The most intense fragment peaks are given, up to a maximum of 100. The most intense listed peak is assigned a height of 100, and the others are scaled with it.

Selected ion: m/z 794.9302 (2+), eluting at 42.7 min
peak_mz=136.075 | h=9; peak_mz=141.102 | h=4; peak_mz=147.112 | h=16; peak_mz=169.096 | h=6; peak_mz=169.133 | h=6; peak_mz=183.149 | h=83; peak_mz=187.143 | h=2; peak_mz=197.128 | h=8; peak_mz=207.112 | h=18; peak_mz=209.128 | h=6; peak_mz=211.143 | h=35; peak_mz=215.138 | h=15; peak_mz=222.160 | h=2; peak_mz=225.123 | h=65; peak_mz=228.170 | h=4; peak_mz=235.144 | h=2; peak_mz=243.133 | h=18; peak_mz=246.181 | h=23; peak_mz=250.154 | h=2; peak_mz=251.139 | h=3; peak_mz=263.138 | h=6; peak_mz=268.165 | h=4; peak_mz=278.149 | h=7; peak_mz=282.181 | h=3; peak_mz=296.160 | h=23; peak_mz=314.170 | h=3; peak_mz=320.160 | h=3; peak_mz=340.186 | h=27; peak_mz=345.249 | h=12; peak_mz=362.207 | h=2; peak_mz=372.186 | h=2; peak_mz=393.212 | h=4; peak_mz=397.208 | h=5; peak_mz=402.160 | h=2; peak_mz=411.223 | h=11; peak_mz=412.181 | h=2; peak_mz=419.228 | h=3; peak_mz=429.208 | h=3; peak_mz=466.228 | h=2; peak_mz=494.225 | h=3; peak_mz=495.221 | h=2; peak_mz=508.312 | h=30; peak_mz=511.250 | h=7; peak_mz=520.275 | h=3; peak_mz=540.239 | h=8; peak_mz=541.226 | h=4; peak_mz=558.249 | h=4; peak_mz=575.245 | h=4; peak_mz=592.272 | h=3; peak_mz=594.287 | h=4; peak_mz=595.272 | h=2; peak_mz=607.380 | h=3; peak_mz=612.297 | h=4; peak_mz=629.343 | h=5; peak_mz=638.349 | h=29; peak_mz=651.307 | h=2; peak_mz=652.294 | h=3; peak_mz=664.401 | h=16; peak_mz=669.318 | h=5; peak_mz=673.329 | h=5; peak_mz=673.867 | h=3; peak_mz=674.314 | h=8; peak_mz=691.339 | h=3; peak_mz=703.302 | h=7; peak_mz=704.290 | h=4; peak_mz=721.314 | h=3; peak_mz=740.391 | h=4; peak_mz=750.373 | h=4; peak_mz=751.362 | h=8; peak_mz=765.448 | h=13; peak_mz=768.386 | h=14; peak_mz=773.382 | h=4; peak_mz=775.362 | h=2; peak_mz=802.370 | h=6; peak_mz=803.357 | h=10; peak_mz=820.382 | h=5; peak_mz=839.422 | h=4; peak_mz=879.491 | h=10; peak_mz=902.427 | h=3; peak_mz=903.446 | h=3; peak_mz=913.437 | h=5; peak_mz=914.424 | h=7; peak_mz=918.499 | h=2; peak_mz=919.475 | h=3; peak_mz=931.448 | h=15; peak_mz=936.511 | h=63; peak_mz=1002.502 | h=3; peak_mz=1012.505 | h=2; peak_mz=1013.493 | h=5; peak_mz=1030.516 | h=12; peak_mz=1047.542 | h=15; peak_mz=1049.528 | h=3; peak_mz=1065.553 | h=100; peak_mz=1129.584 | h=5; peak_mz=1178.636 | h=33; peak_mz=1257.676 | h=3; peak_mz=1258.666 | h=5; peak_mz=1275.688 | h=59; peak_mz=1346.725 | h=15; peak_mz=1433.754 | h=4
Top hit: [Acetyl]-LSAPIEGNTGVYVVK
Match confidence: 85%
Other possibilities: another sequence or form (prob. 15%)
Modifications: acetylation on the N-terminus; Molecular formula: C72H117N17O23; Calculated monoisotopic mass: 1587.8508 Da; Explained intensity: 75%; Protein: Periplasmic chaperone PpiD (Fjoh_1415, A5FK18); Precursor neutral mass: 1587.846 Da; Order not fixed by the main ion series: none
What each peak is: y1+ = 147.112; y2+ = 246.181; y3+ = 345.249; y4+ = 508.312; y5+ = 607.380; y6+ = 664.401; y7+ = 765.448; y8+ = 879.491; y9+ = 936.511; y10+ = 1065.553; y11+ = 1178.636; y12+ = 1275.688; y12++ = 638.349; y13+ = 1346.725; y13++ = 673.867; y14+ = 1433.754; b2+ = 243.133; b3+ = 314.170; b4+ = 411.223; y2-H2O+ = 228.170; y9-H2O+ = 918.499; y10-H2O+ = 1047.542; y12-H2O+ = 1257.676; y12-NH3+ = 1258.666; y12-H2O++ = 629.343; b2-H2O+ = 225.123; b3-H2O+ = 296.160; b4-H2O+ = 393.212; a2+ = 215.138; AP-CO internal = 141.102; AP internal = 169.096; PI-CO internal = 183.149; PI internal = 211.143; VY-CO internal = 235.144; VY internal = 263.138; API internal = 282.181; GVY internal = 320.160; PIE internal = 340.186; VYV internal = 362.207; NTGV internal = 372.186; PIEG internal = 397.208; EGNT internal = 402.160; GVYV internal = 419.228; PIEGN internal = 511.250; PIEGNT internal = 612.297; Imm-Y = 136.075

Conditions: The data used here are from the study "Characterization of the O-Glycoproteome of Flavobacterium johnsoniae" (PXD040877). The sample originates from Flavobacterium johnsoniae UW101. Recorded for this sample: strain: UW101; extract: SDS-PAGE gel bands, trypsin digest. The proteins were cleaved with trypsin. Instrument | Orbitrap Fusion Lumos.